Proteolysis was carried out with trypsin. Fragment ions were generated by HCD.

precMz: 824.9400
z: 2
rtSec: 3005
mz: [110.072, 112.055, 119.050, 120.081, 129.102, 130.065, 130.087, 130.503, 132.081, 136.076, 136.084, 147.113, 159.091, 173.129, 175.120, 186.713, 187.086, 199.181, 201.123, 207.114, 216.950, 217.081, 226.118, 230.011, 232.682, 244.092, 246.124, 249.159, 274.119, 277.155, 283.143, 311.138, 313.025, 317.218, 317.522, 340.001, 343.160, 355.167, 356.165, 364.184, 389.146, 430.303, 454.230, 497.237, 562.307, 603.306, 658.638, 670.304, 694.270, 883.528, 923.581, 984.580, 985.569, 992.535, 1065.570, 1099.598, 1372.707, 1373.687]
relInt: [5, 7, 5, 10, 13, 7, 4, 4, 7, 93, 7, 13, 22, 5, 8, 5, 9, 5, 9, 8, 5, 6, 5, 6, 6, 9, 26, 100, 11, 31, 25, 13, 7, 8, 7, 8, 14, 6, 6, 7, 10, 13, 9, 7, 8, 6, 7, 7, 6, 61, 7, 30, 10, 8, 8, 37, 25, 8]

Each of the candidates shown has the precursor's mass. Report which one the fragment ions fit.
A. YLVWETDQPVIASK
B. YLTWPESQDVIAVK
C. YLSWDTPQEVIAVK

The answer is C.

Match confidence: high
Peaks accounted for: [(147.113, "y1"), (317.218, "y3"), (430.303, "y4"), (883.528, "y8"), (984.580, "y9"), (1099.598, "y10"), (1372.707, "y12"), (277.155, "b2"), (364.184, "b3"), (129.102, "y1-18"), (130.087, "y1-17"), (249.159, "a2"), (173.129, "LS-28 internal"), (201.123, "LS internal"), (217.081, "DT internal"), (226.118, "PQ internal"), (246.124, "SW-28 internal"), (274.119, "SW internal"), (389.146, "SWD internal"), (454.230, "PQEV internal"), (136.076, "Imm-Y"), (159.091, "Imm-W")]